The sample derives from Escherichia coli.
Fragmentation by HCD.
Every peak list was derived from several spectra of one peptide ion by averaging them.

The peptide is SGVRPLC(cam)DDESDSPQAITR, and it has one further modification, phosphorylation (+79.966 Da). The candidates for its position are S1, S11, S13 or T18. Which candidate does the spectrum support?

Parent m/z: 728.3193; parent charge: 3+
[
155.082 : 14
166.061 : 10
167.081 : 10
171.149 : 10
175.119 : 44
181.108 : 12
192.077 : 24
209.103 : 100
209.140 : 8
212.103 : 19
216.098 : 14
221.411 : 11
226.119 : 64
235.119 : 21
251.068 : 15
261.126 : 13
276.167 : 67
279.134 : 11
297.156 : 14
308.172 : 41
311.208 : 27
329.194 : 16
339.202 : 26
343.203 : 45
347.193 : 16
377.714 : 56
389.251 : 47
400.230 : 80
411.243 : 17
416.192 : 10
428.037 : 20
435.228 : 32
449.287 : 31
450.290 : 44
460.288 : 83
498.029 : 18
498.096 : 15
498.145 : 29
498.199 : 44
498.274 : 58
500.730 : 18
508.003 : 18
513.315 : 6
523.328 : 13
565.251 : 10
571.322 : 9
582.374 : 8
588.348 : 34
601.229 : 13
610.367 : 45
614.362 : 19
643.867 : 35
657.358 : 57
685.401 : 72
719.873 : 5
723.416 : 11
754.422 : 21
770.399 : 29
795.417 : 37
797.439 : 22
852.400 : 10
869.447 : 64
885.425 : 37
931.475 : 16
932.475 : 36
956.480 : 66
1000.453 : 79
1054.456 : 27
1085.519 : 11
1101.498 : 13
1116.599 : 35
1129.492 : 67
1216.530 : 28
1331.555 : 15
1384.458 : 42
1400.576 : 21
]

It is on S13, making the peptide SGVRPLC(cam)DDESDS(ph)PQAITR. Take y7 at 852.400, b11 at 1216.530 and b12 at 1331.555: this evidence fits S13 and not S11. The signal assigned to y2 at 276.167, y4 at 460.288 and y6 at 685.401 is compatible with S13 and not with T18. The fragment evidence, b4 at 400.230, b9 at 1000.453 and b10 at 1129.492, agrees with S13 but not with S1.

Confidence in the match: 99%
Peak identities:
y1: 175.119
y2: 276.167
y3: 389.251
y4: 460.288
y5: 588.348
y6: 685.401
y6²⁺: 343.203
y7: 852.400
y9: 1054.456
b4: 400.230
b6: 610.367
b7: 770.399
b8: 885.425
b9: 1000.453
b9²⁺: 500.730
b10: 1129.492
b10²⁺: 565.251
b11: 1216.530
b12: 1331.555
y5-NH3: 571.322
y7-H3PO4: 754.422
y7-H3PO4²⁺: 377.714
y8-H3PO4: 869.447
y8-H3PO4²⁺: 435.228
y9-H3PO4: 956.480
y10-H3PO4: 1085.519
b3-H2O: 226.119
b13-H3PO4: 1400.576
a6: 582.374
a10: 1101.498
internal-PQA: 297.156
internal-PLC(cam)DD: 601.229